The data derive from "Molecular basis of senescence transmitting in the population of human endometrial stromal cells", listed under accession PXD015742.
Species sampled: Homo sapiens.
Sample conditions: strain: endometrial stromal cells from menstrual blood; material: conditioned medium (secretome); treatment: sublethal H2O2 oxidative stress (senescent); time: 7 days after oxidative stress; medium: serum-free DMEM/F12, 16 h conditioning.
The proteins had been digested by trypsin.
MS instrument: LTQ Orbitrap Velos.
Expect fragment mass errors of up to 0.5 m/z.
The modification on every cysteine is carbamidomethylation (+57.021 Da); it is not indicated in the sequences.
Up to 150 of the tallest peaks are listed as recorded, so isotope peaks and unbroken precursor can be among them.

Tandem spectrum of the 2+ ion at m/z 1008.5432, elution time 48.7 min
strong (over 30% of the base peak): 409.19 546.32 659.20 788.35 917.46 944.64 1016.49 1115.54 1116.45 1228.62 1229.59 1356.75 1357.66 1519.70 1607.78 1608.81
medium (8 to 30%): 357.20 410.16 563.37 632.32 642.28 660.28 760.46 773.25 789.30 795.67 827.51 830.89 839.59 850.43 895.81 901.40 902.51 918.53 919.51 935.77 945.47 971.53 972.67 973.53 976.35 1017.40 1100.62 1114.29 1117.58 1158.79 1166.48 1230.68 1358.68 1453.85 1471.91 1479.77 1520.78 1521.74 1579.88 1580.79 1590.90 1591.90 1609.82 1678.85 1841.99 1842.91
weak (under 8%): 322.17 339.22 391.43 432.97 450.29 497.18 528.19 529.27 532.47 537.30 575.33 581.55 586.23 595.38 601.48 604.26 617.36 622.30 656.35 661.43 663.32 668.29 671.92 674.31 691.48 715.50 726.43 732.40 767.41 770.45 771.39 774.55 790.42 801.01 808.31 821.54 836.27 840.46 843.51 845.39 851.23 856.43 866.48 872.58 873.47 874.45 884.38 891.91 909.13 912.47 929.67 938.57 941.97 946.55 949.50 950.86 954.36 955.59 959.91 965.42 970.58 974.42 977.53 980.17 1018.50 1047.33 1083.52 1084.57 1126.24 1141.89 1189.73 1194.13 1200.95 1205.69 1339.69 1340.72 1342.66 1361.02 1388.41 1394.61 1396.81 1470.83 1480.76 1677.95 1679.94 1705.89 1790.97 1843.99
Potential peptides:
#1 GAPISAYQIVVEELHPHR, probability 99%
PTMs: none; Formula: C91H142N26O26; Theoretical neutral mass: 2015.0589 Da; Matched intensity: 57%; Neutral mass: 2015.072 Da
Peaks accounted for: b4+ at 339.22, y3+ at 409.19, y3+ 13C at 410.16, b6+ at 497.18, y4-H2O+ at 528.19, y4+ at 546.32, a7+ at 632.32, b7-H2O+ or y5-NH3+ at 642.28, y5+ at 659.20, b7+ at 660.28, b7+ 13C at 661.43, y12++ or a8+ at 760.46, y6+ or b8+ at 788.35, y14++ at 839.59, b9-NH3+ at 884.38, b9+ at 901.40, y7+ at 917.46, y7+ 13C at 918.53, y16++ at 944.64, y8+ at 1016.49, y8+ 13C at 1017.40, y9+ at 1115.54, y9+ 13C at 1116.45, y10+ at 1228.62, y10+ 13C at 1229.59, b13-NH3+ at 1340.72, y11+ at 1356.75, b13+ at 1357.66, b13+ 13C at 1358.68, b14+ at 1470.83, y12+ at 1519.70, y12+ 13C at 1520.78, b15+ at 1607.78, b15+ 13C at 1608.81, y15+ at 1790.97, b17+ at 1841.99, b17+ 13C at 1842.91